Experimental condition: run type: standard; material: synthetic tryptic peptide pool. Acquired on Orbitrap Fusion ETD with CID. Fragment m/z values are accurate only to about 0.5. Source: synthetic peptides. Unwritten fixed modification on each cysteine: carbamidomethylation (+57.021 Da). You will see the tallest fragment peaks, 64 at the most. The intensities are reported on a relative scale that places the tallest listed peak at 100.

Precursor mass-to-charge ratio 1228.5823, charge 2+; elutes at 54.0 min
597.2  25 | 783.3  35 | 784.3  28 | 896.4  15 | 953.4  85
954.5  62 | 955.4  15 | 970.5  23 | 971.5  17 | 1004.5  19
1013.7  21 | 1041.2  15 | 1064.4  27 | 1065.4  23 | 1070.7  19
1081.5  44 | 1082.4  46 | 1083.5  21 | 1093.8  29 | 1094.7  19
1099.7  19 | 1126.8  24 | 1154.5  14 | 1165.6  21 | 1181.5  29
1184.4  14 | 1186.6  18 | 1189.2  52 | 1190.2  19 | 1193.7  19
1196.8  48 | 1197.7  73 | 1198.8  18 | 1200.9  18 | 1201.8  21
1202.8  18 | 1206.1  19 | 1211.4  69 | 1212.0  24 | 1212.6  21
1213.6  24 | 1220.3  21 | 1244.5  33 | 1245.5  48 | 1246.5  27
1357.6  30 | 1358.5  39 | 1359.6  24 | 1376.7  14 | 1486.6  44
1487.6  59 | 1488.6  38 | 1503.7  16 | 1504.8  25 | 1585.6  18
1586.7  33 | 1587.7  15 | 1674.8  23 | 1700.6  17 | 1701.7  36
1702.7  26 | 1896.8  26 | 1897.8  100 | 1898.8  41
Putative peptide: GFLNQPVDVELYQGLWDM(+15.99)CR
Match confidence: very likely, 90%
Modifications: oxidation on M18 | Calculated monoisotopic mass: 2455.1301 Da | Precursor mass error: +8.1 ppm | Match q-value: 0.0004
Labelled peaks: y4 at 597.2, y5 at 783.3, y6 at 896.4, y7 at 953.4, y7 isotope at 954.5, b9 at 970.5, b9 isotope at 971.5, y8-NH3 at 1064.4, y8-NH3 isotope at 1065.4, y8 at 1081.5, b10 at 1099.7, y18^2+ at 1126.8, y9 at 1244.5, y10 at 1357.6, y11 at 1486.6, b13 at 1503.7, y12 at 1585.6, y13 at 1700.6, y15 at 1896.8